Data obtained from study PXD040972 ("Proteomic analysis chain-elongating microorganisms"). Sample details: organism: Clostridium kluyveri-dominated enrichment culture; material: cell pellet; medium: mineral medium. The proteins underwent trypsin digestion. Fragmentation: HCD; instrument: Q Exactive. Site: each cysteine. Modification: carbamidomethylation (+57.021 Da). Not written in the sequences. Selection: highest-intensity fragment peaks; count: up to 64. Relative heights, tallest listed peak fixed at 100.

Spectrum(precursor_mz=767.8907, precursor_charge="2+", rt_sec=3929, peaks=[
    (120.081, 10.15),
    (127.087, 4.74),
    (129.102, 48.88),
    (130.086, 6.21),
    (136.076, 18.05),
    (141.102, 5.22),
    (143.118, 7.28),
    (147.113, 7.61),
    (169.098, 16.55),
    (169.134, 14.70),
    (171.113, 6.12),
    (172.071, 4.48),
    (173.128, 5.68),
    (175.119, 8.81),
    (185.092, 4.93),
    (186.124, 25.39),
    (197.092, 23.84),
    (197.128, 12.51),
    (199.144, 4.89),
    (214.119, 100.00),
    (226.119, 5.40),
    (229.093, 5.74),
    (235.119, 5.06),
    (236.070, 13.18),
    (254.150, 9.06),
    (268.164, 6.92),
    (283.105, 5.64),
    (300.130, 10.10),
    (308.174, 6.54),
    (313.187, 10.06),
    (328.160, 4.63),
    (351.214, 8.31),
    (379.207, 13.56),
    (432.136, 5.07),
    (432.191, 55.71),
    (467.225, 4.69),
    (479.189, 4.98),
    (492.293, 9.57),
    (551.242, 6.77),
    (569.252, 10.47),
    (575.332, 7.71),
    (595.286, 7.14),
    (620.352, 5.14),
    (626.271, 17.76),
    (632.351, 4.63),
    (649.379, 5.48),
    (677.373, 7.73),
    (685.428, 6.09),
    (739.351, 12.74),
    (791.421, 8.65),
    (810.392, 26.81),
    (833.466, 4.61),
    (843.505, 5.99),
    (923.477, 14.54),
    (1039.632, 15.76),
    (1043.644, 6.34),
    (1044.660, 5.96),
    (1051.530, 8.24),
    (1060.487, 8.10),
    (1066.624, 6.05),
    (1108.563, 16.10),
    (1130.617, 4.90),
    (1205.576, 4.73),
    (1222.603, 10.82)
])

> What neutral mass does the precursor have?
The calculation (m/z − 1.00728) × 2 returns 1533.767 Da.

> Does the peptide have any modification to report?
No.

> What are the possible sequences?
VNVNGGAIALGHPVGC
Conf.: 99%

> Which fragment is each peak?
  143.118 internal LG-CO
  169.134 internal PV-CO
  171.113 internal LG
  172.071 internal NG
  186.124 a2
  197.092 b2-NH3
  197.128 internal PV
  214.119 b2
  229.093 internal NGG
  235.119 internal HP
  236.070 y2
  254.150 internal PVG
  300.130 internal NGGA
  308.174 internal LGH
  313.187 b3
  328.160 internal NVN
  379.207 internal ALGH
  432.191 y4
  467.225 b5-NH3
  569.252 y5
  595.286 b7-NH3
  626.271 y6
  739.351 y7
  810.392 y8
  923.477 y9
  1051.530 y11
  1108.563 y12
  1205.576 y13-NH3
  1222.603 y13

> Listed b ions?
b2 and b3.

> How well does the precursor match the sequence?
Calculated m/z: 767.8934; error: -3.5 ppm.